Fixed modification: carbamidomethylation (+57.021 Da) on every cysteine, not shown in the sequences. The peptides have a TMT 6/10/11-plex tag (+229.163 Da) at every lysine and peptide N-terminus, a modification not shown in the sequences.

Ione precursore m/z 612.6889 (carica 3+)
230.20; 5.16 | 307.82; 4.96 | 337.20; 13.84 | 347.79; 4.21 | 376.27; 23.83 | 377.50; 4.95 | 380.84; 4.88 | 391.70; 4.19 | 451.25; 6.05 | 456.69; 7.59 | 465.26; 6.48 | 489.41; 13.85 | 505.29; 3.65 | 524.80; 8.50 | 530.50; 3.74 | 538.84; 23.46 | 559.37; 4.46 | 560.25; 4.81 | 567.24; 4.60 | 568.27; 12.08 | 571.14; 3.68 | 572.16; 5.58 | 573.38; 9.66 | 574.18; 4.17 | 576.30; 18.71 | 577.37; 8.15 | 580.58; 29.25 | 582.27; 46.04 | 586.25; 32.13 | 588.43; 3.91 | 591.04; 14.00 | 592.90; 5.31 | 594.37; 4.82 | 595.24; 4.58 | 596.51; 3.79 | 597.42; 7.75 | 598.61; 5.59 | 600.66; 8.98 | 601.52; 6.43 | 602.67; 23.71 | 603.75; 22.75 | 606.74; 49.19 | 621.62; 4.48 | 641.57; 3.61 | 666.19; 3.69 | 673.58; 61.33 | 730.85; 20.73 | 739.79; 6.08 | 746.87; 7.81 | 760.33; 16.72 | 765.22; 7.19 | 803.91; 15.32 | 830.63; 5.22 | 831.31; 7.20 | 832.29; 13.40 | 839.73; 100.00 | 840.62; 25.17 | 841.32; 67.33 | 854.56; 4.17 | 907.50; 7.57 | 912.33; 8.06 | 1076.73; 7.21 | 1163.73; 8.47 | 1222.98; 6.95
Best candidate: NNRPAFFSPSLK
ID confidence: 99%
Competing matches: none close
Mods: only the fixed ones
Monoisotopic mass: 1835.0459 Da
Error: -0.6 ppm
Bond coverage: 9 of 11
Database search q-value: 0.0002
Precursor neutral mass: 1835.045 Da
Residues the ladder does not order: N2-R3, P4-A5
Peaks accounted for:
230.20; 5.16 <?> | 307.82; 4.96 <b3²⁺> | 337.20; 13.84 <y4²⁺> | 347.79; 4.21 <?> | 376.27; 23.83 <y1> | 377.50; 4.95 <?> | 380.84; 4.88 <y5²⁺> | 391.70; 4.19 <b5²⁺> | 451.25; 6.05 <?> | 456.69; 7.59 <?> | 465.26; 6.48 <b6²⁺> | 489.41; 13.85 <y2> | 505.29; 3.65 <?> | 524.80; 8.50 <?> | 530.50; 3.74 <?> | 538.84; 23.46 <b7²⁺> | 559.37; 4.46 <y3-NH3> | 560.25; 4.81 <?> | 567.24; 4.60 <?> | 568.27; 12.08 <?> | 571.14; 3.68 <?> | 572.16; 5.58 <?> | 573.38; 9.66 <b8-H2O²⁺> | 574.18; 4.17 <?> | 576.30; 18.71 <y3> | 577.37; 8.15 <y3 isotope> | 580.58; 29.25 <?> | 582.27; 46.04 <b8²⁺> | 586.25; 32.13 <a3> | 588.43; 3.91 <?> | 591.04; 14.00 <?> | 592.90; 5.31 <?> | 594.37; 4.82 <?> | 595.24; 4.58 <?> | 596.51; 3.79 <?> | 597.42; 7.75 <b3-NH3> | 598.61; 5.59 <?> | 600.66; 8.98 <?> | 601.52; 6.43 <?> | 602.67; 23.71 <?> | 603.75; 22.75 <?> | 606.74; 49.19 <parent-H2O³⁺> | 621.62; 4.48 <?> | 641.57; 3.61 <?> | 666.19; 3.69 <?> | 673.58; 61.33 <y4> | 730.85; 20.73 <b11²⁺> | 739.79; 6.08 <?> | 746.87; 7.81 <y11²⁺> | 760.33; 16.72 <y5> | 765.22; 7.19 <?> | 803.91; 15.32 <?> | 830.63; 5.22 <?> | 831.31; 7.20 <?> | 832.29; 13.40 <?> | 839.73; 100.00 <?> | 840.62; 25.17 <?> | 841.32; 67.33 <?> | 854.56; 4.17 <?> | 907.50; 7.57 <y6> | 912.33; 8.06 <?> | 1076.73; 7.21 <b7> | 1163.73; 8.47 <b8> | 1222.98; 6.95 <?>

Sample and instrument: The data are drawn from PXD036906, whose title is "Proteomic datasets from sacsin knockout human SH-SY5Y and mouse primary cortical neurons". Source organism: Mus musculus. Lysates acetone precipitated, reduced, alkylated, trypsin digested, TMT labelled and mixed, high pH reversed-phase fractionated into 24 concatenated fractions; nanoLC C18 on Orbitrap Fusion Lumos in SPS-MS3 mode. The digest was prepared with trypsin. Precursors were fragmented using CID. Expect fragment mass errors of up to 0.5 m/z.